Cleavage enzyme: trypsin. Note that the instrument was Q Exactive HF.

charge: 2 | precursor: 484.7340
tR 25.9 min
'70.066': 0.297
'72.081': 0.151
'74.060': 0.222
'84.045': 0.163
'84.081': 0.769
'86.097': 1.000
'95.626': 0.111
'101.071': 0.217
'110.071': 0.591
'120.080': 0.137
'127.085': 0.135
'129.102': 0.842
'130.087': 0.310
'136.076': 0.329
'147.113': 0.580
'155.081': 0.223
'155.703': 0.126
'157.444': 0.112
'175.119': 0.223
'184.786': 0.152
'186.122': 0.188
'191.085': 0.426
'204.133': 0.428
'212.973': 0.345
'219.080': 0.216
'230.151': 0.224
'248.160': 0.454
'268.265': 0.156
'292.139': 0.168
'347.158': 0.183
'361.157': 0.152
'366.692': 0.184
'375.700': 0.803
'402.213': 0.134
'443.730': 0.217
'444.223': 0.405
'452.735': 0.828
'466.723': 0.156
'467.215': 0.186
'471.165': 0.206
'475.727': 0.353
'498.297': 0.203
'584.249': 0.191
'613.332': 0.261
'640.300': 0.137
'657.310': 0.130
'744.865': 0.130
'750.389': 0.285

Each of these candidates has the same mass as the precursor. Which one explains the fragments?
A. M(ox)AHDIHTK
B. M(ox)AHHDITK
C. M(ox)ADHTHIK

A. b and y ions that find a matching peak: 10 for A, 7 for B and 6 for C.

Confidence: almost certain, 99%
Peak labels: 74.060 [Imm-T], 84.081 [Imm-K-NH3], 86.097 [Imm-L/I], 110.071 [Imm-H], 129.102 [y1-H2O], 130.087 [y1-NH3], 147.113 [y1], 155.081 [b2-CH4SO], 191.085 [a2], 219.080 [b2], 230.151 [y2-H2O], 248.160 [y2], 292.139 [b3-CH4SO], 361.157 [b6²⁺], 366.692 [y6-H2O²⁺], 375.700 [y6²⁺], 402.213 [y7-H2O²⁺], 452.735 [parent-CH4SO²⁺], 471.165 [b4], 475.727 [parent-H2O²⁺], 498.297 [y4], 584.249 [b5], 613.332 [y5], 657.310 [b6-CH4SO], 750.389 [y6]